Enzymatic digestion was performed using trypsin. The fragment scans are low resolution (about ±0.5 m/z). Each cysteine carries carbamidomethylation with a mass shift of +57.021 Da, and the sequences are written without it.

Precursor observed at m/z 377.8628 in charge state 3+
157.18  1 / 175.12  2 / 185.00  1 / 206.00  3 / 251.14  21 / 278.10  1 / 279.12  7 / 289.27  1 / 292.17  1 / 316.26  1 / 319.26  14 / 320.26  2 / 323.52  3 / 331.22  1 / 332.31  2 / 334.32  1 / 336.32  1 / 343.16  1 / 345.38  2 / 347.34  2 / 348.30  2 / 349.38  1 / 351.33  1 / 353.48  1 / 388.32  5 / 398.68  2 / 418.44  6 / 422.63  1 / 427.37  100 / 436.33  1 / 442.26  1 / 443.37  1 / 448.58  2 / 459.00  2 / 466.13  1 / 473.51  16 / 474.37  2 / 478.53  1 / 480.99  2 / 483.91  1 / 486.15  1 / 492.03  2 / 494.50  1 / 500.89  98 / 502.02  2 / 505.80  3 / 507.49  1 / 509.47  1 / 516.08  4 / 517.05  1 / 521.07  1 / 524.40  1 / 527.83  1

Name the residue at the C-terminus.
R, arginine.

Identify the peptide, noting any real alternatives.
1. MFGGTHLVNR (secure)

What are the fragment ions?
388.32: y(3)
427.37: y(8) 2+
500.89: y(9) 2+
279.12: b(2)
251.14: a(2) or y(4) 2+
319.26: y(5) 2+ or b(3)-NH3